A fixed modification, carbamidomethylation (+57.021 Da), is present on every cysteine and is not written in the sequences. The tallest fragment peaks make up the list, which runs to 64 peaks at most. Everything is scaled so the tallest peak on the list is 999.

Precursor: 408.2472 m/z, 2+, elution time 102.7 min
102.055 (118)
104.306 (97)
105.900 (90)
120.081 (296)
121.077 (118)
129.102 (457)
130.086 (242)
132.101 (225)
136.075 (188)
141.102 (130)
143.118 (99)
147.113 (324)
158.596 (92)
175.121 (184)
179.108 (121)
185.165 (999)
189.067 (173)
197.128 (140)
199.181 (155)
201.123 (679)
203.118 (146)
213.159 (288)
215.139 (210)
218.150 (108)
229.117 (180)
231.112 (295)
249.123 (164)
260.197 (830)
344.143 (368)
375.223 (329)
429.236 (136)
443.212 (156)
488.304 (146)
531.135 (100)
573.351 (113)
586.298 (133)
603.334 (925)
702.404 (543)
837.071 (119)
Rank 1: IVDIDLK
Probability correct: 99%
Not ruled out: none close
Theoretical neutral mass: 814.4800 Da; Error: -0.2 ppm; Matched intensity: 63%; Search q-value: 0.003; Precursor neutral mass: 814.480 Da; Residues the ladder does not order: none
Labelled peaks:
y1-H2O 129.102
y1-NH3 130.086
y1 147.113
a2 185.165
internal DI-CO 201.123
b2 213.159
internal DI 229.117
y2 260.197
internal DID 344.143
y3 375.223
internal VDID 443.212
y4 488.304
y5 603.334
y6 702.404

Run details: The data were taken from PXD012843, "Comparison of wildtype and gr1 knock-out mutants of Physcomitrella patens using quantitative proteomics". Sample organism: Physcomitrium patens. Conditions of this sample: material: protonema; treatment: high light; time: 1 h; mixed genotypes: wild type background (plastid roGFP2 sensor line) and gr1 knockout. Proteins were digested with trypsin. These are HCD spectra acquired on Q Exactive.